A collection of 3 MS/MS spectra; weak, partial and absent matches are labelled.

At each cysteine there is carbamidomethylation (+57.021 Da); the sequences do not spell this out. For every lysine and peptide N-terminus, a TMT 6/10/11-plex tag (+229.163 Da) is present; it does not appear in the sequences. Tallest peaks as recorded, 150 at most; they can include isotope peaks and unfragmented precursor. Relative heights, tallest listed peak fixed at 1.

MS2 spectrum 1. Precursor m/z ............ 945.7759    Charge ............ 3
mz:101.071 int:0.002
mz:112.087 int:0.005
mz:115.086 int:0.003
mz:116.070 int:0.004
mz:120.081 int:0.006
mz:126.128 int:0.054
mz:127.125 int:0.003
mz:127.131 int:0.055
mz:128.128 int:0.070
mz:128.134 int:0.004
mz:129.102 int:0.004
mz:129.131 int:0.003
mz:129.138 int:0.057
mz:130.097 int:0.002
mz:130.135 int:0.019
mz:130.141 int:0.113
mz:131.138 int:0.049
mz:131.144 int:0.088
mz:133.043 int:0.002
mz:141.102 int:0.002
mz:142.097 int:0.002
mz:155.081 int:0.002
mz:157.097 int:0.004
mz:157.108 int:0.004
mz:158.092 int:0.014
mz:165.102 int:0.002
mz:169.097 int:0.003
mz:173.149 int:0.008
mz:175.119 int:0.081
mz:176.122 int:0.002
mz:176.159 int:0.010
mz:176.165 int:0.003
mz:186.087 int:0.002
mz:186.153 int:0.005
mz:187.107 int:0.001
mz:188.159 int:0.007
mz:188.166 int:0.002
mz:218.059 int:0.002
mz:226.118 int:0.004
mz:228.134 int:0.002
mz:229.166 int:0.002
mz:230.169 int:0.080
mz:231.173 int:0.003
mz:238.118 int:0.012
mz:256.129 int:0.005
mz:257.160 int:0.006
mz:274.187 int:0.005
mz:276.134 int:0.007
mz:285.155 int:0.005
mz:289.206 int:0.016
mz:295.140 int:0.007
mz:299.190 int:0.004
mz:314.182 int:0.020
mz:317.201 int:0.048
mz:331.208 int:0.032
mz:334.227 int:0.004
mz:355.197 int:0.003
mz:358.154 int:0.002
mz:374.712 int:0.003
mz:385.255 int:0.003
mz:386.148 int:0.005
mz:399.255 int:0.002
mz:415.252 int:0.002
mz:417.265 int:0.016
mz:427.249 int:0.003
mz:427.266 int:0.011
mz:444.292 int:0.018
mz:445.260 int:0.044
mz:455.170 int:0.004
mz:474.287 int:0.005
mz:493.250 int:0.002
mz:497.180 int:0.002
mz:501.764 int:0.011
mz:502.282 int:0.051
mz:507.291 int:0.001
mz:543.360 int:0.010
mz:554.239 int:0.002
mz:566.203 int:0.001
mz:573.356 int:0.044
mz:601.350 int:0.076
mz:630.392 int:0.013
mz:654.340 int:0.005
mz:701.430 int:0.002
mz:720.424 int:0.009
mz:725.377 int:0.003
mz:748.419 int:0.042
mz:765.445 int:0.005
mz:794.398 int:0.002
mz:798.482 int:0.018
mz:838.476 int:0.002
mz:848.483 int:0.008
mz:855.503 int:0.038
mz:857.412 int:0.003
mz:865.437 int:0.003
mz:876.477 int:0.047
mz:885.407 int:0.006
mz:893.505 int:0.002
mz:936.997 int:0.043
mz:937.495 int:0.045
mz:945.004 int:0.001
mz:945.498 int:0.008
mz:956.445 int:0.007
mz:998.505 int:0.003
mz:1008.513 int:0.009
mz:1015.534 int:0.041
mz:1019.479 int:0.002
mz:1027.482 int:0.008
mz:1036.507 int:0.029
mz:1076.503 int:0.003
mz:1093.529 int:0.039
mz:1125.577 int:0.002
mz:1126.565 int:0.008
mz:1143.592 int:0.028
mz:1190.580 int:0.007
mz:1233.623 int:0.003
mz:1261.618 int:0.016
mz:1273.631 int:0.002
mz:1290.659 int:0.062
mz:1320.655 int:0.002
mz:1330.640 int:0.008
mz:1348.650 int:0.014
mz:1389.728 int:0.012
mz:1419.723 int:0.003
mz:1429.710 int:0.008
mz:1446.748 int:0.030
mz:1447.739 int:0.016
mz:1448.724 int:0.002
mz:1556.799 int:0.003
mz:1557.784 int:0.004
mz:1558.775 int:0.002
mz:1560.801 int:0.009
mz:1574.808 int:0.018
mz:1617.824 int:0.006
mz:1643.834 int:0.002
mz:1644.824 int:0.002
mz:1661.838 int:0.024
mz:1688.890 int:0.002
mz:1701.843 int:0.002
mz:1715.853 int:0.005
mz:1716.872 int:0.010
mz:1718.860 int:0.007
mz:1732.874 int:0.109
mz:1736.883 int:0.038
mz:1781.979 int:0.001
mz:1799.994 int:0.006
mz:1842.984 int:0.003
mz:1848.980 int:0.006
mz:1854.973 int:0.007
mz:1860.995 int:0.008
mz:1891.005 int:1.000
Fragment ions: reporter ion at 130.141, reporter ion at 131.144, y1 at 175.119, intact tag at 230.169, reporter ion at 128.128, reporter ion at 129.138, reporter ion at 127.131, reporter ion at 126.128, reporter ion at 131.138, reporter ion at 130.135, y1-NH3 at 158.092, b8 at 1027.482, b7 at 956.445, imm F at 120.081, b6 at 885.407, b4 at 654.340, imm R-NH3 at 112.087, y1-H2O at 157.108, reporter ion at 128.134, a6 at 857.412, b5 at 725.377, intact tag 13C at 231.173, y3 at 385.255, reporter ion at 129.131, reporter ion at 127.125, imm C(cam) at 133.043, imm Q at 101.071, y1 13C at 176.122
Best candidate: ASEHACAALQNNFQEFCQDLPR
Chance of being right: 0.60
Close rivals: something else (0.40)

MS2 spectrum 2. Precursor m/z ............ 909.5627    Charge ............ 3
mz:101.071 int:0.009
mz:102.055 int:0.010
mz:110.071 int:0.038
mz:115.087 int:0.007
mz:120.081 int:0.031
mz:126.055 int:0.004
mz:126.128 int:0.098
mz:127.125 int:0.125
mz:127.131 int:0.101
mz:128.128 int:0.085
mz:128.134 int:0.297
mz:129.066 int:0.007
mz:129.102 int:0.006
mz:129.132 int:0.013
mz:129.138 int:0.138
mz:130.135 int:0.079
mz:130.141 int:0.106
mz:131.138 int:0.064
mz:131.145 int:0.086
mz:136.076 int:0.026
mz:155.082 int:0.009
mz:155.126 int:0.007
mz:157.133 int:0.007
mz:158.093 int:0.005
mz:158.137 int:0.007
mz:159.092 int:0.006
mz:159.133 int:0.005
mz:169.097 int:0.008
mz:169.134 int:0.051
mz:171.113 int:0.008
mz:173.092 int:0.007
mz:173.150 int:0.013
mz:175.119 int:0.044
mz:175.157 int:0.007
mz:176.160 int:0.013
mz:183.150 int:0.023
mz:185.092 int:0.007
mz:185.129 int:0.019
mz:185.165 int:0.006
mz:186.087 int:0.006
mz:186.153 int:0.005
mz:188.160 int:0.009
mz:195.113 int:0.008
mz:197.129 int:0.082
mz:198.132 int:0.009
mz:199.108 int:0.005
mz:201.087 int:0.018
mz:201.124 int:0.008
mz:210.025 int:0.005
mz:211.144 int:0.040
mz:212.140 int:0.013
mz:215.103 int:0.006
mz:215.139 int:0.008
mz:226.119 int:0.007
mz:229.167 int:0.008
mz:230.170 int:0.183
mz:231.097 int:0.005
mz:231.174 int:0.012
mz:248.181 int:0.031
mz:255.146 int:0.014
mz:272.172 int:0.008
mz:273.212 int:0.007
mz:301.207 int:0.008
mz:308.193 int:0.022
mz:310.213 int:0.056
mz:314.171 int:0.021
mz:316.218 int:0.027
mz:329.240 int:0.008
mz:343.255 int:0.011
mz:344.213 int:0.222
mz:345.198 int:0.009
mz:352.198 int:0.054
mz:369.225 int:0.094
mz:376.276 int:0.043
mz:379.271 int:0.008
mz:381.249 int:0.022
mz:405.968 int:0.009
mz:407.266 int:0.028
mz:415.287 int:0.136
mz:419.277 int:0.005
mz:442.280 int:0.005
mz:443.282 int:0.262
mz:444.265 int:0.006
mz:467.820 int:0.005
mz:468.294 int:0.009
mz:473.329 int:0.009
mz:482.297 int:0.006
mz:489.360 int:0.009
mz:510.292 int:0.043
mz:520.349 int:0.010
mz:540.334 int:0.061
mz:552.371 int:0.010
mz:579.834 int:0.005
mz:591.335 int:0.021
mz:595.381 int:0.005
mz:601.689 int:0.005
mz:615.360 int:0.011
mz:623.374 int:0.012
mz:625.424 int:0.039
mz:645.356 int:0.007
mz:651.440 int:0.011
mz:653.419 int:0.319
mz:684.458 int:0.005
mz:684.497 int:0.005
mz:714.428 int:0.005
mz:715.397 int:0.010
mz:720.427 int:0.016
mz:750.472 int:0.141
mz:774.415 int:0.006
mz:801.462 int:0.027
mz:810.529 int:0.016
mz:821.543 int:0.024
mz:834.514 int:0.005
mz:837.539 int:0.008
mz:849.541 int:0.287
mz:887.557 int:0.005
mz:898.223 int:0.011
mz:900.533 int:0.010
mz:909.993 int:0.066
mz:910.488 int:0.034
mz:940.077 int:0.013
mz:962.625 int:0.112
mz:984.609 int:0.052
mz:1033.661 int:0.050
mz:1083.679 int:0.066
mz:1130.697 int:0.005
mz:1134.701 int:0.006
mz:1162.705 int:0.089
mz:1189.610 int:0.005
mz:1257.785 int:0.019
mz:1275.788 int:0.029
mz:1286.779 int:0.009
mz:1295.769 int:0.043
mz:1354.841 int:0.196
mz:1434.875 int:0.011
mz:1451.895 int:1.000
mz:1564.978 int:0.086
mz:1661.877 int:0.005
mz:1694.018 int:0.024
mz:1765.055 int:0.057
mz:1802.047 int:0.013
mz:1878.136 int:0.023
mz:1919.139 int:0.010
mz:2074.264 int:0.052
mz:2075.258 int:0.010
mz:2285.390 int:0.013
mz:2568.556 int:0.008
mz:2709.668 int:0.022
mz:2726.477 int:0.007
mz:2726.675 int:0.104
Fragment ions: y11 at 1451.895, b4 at 653.419, reporter ion at 128.134, b6 at 849.541, b2 at 443.282, b1 at 344.213, y10 at 1354.841, intact tag at 230.170, b5 at 750.472, reporter ion at 129.138, a2 at 415.287, reporter ion at 127.125, b7 at 962.625, reporter ion at 130.141, prec at 2726.675, reporter ion at 127.131, reporter ion at 126.128, y3 at 369.225, b9 at 1162.705, y12 at 1564.978, reporter ion at 131.145, reporter ion at 128.128, internal VP at 197.129, reporter ion at 130.135, reporter ion at 131.138, b3 at 540.334, y14 at 1765.055, internal VPL at 310.213, y3-NH3 at 352.198, y17 at 2074.264, internal VP-CO at 169.134, b8 at 1033.661, y1 at 175.119, internal PVIAE at 510.292, internal PL at 211.144, a4 at 625.424, imm F at 120.081, b10 at 1275.788, internal VPLP at 407.266, y7 at 801.462, a1 at 316.218, a6 at 821.543, y13 at 1694.018, internal PL-CO at 183.150, y15 at 1878.136, internal PVIA at 381.249, internal IAE at 314.171, y9 at 1257.785, internal IA at 185.129, internal AE at 201.087, y2-NH3 at 255.146, reporter ion at 129.132, intact tag 13C at 231.174, internal PVIAEL at 623.374, y5 at 615.360, y11-NH3 at 1434.875, internal PPKV at 651.440, internal PPK at 552.371, internal PLPVI at 520.349, imm E at 102.055, y17 13C at 2075.258, y8 at 900.533, y4 at 468.294, internal VP 13C at 198.132, y2 at 272.172, internal PP at 195.113, internal PPKVSV at 837.539, internal IA-CO at 157.133, internal AE-CO at 173.092, a9 at 1134.701, y1-NH3 at 158.093, y6 at 714.428, internal PKVSVF at 887.557
Best candidate: NVPLPVIAELPPKVSVFVPPR
Chance of being right: 0.99
Mods: only the fixed ones
Residues whose order the peaks leave open: none

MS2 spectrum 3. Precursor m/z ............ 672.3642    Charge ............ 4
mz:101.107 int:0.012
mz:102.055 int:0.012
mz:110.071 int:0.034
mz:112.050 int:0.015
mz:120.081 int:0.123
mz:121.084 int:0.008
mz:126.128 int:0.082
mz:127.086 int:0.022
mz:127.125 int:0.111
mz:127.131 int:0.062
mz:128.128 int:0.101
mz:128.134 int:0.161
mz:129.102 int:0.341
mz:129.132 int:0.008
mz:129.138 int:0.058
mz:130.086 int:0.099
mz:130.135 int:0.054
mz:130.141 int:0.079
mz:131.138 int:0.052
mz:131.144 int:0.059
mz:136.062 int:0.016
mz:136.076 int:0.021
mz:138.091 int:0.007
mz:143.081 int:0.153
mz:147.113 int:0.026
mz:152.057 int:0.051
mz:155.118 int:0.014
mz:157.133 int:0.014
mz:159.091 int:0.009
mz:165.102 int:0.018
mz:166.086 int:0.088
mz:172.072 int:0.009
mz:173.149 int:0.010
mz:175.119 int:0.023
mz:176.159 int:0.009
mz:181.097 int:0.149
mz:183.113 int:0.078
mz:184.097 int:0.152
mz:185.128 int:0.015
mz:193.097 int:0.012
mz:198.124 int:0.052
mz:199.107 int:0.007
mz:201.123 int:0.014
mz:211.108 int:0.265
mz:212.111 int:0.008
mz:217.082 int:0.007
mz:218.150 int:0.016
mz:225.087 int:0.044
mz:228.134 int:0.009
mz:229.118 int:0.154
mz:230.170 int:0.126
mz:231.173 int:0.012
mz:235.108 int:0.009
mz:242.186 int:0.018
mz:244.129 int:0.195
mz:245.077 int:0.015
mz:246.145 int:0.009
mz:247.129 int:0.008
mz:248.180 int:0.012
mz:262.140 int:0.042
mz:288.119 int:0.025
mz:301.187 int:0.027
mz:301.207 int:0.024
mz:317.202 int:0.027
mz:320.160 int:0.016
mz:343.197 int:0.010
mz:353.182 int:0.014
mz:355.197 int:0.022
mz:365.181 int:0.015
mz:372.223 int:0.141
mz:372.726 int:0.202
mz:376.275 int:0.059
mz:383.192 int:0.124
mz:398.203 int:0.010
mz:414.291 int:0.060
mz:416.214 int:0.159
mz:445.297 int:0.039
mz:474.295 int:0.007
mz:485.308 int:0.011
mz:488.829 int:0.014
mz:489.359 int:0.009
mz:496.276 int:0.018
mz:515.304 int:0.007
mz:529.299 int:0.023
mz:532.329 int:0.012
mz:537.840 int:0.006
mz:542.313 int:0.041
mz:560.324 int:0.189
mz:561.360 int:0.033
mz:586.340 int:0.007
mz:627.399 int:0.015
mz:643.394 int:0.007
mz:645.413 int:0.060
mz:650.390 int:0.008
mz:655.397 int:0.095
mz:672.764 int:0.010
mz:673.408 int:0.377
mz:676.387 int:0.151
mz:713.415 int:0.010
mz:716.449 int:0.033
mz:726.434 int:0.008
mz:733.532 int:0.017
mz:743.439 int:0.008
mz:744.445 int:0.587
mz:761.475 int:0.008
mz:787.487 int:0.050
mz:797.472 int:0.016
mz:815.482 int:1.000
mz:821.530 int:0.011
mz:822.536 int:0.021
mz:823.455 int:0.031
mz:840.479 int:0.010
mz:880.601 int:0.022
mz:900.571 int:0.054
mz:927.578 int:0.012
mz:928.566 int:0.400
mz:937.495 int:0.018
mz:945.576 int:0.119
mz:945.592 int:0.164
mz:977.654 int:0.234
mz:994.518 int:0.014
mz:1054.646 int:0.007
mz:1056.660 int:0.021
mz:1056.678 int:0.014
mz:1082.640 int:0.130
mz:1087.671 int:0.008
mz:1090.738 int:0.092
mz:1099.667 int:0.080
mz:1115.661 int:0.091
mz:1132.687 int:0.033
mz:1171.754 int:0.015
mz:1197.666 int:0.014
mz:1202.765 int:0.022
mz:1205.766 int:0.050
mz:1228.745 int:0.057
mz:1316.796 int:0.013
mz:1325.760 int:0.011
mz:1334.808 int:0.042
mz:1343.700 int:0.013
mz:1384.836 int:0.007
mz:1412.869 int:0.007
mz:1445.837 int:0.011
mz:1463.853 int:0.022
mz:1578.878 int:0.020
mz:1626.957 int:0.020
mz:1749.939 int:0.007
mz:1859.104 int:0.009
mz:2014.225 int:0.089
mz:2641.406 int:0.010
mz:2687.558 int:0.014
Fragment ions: y4 at 977.654, reporter ion at 128.134, b4 at 676.387, intact tag at 230.170, imm F at 120.081, reporter ion at 127.125, reporter ion at 128.128, y5 at 1090.738, reporter ion at 126.128, reporter ion at 130.141, reporter ion at 127.131, b2 at 414.291, reporter ion at 131.144, y1 at 376.275, reporter ion at 129.138, reporter ion at 130.135, reporter ion at 131.138, y6 at 1205.766, y7 at 1334.808, b3 at 561.360, b5 at 823.455, b1 at 301.207, y8 at 1463.853, y3 at 880.601, y9 at 1578.878, b6 at 937.495, y2 at 733.532, b7 at 994.518, y7-H2O at 1316.796, imm E at 102.055, intact tag 13C at 231.173, y8-H2O at 1445.837, reporter ion at 129.132, imm F 13C at 121.084, y11 at 1749.939
Best candidate: ALFDFNGNDEEDLPFKK
Chance of being right: 0.90
Mods: only the fixed ones
Species: Homo sapiens
Residues whose order the peaks leave open: none

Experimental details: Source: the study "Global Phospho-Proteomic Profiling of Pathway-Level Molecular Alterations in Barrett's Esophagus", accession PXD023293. Species sampled: Homo sapiens. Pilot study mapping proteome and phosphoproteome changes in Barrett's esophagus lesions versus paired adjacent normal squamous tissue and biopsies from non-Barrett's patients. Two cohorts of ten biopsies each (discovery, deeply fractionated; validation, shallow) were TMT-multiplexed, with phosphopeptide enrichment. The digestion used trypsin. Run on Q Exactive HF-X. Fragment peaks have been charge-reduced to 1+ wherever their charge could be determined.